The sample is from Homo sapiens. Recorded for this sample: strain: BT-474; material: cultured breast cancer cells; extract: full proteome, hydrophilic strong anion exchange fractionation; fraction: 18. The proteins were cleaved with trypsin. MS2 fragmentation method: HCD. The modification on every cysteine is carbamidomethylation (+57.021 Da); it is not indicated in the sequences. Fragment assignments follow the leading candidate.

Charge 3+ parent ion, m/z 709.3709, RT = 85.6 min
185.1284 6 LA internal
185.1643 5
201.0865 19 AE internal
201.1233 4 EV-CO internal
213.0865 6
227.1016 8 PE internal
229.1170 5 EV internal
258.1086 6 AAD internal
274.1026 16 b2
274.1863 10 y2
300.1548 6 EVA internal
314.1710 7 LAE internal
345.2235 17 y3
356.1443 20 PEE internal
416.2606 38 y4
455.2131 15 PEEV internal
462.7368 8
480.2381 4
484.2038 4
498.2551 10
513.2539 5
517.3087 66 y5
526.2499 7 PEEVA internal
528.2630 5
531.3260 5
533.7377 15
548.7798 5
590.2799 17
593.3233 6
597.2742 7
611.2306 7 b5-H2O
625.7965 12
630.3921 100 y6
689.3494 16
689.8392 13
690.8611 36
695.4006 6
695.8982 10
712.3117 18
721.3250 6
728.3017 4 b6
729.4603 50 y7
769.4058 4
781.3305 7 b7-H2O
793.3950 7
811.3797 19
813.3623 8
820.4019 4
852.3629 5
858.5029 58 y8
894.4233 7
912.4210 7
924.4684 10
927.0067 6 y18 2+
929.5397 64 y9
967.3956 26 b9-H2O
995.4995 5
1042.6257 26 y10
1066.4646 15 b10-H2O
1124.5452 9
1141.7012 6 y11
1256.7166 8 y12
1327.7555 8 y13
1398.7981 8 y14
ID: [Carbamyl]-ETPEEVAADVLAEVITAAVR [0.99]
Elemental formula: C91H152N24O34 | Calculated monoisotopic mass: 2125.0903 Da | Matched intensity: 68% | Bond coverage: 14 of 19 | Taxon: Homo sapiens